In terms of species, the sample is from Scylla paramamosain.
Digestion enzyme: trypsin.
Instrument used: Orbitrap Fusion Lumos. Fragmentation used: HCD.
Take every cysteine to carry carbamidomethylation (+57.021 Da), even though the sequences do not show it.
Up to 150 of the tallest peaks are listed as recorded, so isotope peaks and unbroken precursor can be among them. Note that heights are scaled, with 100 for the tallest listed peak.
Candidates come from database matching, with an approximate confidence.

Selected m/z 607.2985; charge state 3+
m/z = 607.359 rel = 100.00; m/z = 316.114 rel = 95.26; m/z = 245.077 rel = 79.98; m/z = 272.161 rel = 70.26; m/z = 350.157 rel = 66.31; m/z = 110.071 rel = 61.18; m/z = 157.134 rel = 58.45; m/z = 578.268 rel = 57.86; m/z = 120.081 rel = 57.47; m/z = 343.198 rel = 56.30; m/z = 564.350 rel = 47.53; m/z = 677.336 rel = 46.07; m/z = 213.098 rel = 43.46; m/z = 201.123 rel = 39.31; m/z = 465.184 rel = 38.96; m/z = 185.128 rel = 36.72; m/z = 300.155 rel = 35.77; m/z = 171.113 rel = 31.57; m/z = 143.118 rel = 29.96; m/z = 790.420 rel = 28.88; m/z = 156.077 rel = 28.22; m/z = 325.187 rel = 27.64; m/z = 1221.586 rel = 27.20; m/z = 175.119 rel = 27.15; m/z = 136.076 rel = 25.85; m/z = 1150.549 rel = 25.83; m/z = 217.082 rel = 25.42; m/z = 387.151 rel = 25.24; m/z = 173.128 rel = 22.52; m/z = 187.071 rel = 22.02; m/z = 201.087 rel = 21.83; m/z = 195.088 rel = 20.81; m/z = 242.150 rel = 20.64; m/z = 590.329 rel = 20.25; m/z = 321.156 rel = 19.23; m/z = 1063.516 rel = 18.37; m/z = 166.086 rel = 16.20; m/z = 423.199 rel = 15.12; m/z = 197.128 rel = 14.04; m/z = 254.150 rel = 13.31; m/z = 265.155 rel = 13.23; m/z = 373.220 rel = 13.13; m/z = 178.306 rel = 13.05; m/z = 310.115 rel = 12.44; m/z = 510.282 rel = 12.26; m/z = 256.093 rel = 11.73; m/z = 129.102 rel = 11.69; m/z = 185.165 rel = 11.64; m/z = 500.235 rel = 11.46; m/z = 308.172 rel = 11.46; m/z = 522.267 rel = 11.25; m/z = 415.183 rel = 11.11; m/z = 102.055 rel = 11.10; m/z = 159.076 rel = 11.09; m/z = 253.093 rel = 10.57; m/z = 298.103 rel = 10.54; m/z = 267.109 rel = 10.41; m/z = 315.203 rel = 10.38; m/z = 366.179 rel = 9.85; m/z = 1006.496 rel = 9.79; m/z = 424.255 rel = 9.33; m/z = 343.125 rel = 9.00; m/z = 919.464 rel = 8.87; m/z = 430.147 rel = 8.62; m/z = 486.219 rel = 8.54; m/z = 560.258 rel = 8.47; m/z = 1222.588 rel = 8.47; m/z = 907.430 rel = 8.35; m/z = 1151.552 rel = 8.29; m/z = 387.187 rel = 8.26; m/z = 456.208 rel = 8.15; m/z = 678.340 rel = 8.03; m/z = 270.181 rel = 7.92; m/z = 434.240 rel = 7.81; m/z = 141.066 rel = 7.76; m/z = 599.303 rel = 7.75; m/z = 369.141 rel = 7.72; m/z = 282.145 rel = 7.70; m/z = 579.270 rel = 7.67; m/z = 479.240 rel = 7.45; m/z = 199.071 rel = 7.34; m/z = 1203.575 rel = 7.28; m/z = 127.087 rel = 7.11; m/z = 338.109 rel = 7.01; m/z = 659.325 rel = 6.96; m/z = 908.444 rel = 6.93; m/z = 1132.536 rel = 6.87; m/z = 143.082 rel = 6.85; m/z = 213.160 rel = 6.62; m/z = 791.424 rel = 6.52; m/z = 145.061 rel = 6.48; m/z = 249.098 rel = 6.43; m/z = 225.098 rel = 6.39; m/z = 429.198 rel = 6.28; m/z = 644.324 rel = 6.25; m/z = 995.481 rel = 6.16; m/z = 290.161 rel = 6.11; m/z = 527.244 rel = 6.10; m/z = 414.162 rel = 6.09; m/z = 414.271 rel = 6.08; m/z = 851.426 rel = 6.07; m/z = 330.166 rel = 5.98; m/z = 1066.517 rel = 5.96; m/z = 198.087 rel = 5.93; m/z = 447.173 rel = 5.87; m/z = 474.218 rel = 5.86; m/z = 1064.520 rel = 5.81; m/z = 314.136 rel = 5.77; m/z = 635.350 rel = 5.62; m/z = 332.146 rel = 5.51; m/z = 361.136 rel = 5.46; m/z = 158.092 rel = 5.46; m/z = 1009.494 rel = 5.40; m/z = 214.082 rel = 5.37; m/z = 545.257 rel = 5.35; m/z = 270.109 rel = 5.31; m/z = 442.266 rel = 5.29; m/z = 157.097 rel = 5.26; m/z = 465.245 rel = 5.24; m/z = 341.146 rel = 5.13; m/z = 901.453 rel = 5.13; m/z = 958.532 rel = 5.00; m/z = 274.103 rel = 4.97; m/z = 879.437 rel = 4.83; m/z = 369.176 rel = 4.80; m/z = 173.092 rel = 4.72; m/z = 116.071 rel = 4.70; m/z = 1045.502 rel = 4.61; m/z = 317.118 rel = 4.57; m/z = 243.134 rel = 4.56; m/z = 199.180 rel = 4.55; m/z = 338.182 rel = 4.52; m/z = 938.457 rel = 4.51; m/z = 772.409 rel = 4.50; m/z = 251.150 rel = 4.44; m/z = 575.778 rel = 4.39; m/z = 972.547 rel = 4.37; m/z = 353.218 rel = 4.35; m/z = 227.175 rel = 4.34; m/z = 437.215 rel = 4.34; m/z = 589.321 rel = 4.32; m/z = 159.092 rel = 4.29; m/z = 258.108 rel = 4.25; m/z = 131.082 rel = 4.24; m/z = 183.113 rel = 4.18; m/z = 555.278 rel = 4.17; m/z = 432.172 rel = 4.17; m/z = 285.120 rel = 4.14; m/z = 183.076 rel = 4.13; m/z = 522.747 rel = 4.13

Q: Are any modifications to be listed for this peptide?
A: No reportable modification.

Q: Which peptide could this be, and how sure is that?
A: LADEAVASGSELVLDHGH 99%

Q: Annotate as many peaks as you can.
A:
m/z 102.06: Imm-E
m/z 110.07: Imm-H
m/z 156.08: y1+
m/z 157.13: a2+
m/z 185.13: b2+
m/z 195.09: y2-H2O+
m/z 213.10: y2+
m/z 242.15: AVA internal
m/z 256.09: GSE-H2O internal
m/z 272.16: a3+
m/z 274.10: GSE internal
m/z 282.15: b3-H2O+
m/z 298.10: ADE-H2O internal
m/z 300.16: b3+
m/z 310.12: DHG internal
m/z 316.11: ADE internal
m/z 317.12: ADE internal M+1
m/z 330.17: y6-H2O++
m/z 332.15: y3-H2O+
m/z 350.16: y3+
m/z 361.14: SGSE internal
m/z 366.18: LDH internal
m/z 387.15: ADEA internal
m/z 387.19: GSEL internal
m/z 415.18: DEAV internal
m/z 423.20: LDHG internal
m/z 429.20: b4+
m/z 447.17: y4-H2O+
m/z 465.18: y4+
m/z 465.25: VLDH internal
m/z 500.24: b5+
m/z 560.26: y5-H2O+
m/z 575.78: y11++
m/z 578.27: y5+
m/z 579.27: y5+ M+1
m/z 599.30: b6+
m/z 659.33: y6-H2O+
m/z 677.34: y6+
m/z 678.34: y6+ M+1
m/z 772.41: y7-H2O+
m/z 790.42: y7+
m/z 791.42: y7+ M+1
m/z 901.45: y8-H2O+
m/z 919.46: y8+
m/z 1006.50: y9+
m/z 1045.50: y10-H2O+
m/z 1063.52: y10+
m/z 1064.52: y10+ M+1
m/z 1132.54: y11-H2O+
m/z 1150.55: y11+
m/z 1151.55: y11+ M+1
m/z 1203.58: y12-H2O+
m/z 1221.59: y12+
m/z 1222.59: y12+ M+1

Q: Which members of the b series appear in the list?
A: b2, b3, b4, b5 and b6.

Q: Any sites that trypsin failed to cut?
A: The peptide contains none.